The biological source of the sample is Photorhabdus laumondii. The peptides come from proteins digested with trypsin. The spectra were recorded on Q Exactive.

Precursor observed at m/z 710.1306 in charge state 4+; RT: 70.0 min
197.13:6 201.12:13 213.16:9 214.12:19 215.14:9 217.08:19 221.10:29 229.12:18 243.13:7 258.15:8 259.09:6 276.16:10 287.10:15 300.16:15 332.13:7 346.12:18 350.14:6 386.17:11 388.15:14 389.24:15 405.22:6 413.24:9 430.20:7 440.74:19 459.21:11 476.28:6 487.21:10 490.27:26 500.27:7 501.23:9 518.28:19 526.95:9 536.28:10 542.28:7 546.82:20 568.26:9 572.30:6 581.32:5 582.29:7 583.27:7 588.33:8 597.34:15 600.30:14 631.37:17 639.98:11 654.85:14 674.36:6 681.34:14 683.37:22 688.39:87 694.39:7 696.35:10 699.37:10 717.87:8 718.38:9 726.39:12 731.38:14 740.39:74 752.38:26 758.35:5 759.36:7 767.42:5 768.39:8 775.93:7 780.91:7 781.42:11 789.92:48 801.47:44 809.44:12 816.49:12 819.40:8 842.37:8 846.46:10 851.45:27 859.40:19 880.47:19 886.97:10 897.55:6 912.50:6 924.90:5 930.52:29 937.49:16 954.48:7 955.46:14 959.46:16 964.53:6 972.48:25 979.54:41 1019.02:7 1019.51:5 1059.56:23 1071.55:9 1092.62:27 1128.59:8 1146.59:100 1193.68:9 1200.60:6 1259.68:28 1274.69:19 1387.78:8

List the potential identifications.
KAMLHDIAVLTN[Deamidated]GNVISEEIGLELEK
ID confidence: 0.98
Not ruled out: none

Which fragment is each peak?
276.16	y2
389.24	y3
518.28	y4
631.37	y5
688.39	y6
801.47	y7
930.52	y8
1059.56	y9
1146.59	y10
1259.68	y11
581.32	b5
696.35	b6
809.44	b7
405.22	b7^2
880.47	b8
440.74	b8^2
979.54	b9
490.27	b9^2
1092.62	b10
546.82	b10^2
1193.68	b11
597.34	b11^2
654.85	b12^2
683.37	b13^2
740.39	b14^2
789.92	b15^2
526.95	b15^3
846.46	b16^2
1019.02	b19^2
258.15	y2-H2O
500.27	y4-H2O
912.50	y8-H2O
1128.59	y10-H2O
588.33	b11-H2O^2
674.36	b13-H2O^2
731.38	b14-H2O^2
780.91	b15-H2O^2
197.13	int LT-H2O
201.12	int IS
213.16	int VL
214.12	int NV
215.14	int LT
217.08	int TN[Deamidated]
229.12	int DI
243.13	int EI
259.09	int EE
287.10	int N[Deamidated]GN
300.16	int DIA
346.12	int SEE
386.17	int N[Deamidated]GNV
388.15	int TN[Deamidated]GN
413.24	int EIGL
459.21	int ISEE
781.42	b15-H2O^2 M+1
1019.51	b19^2 M+1

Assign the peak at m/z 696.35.
m/z 696.35 is assigned as b6, that is, the first 6 residues (KAMLHD), charge 1+.